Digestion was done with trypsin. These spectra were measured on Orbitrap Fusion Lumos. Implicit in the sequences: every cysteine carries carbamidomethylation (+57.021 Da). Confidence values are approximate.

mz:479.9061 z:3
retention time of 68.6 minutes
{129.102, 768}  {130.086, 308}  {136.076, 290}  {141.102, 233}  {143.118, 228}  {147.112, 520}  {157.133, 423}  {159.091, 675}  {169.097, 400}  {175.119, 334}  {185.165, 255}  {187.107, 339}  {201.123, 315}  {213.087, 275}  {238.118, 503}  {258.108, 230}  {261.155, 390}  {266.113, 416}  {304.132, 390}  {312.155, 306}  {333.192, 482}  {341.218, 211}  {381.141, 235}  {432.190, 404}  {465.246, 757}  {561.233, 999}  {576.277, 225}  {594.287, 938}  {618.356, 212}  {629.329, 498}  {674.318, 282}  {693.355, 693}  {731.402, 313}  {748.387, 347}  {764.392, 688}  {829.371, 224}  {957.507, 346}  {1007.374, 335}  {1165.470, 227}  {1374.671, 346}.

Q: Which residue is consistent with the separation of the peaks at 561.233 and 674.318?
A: The observed gap, 113.085, agrees with the residue mass of leucine or isoleucine (L/I), 113.084.

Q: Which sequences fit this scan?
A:
  M(ox)GVQEIAVEGFNK, 99%

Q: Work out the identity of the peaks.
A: 561.233 b5 | 594.287 y5 | 129.102 y1-H2O | 465.246 y4 | 693.355 y6 | 764.392 y7 | 147.112 y1 | 432.190 b4 | 261.155 y2 | 304.132 b3 | 130.086 y1-NH3 | 674.318 b6 | 258.108 internal QE | 576.277 y5-H2O

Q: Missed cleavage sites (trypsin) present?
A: No missed sites.

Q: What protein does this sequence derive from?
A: Cytosol aminopeptidase (g.23098, A0A1B6G7K8, Cuerna arida), residues 130 to 142.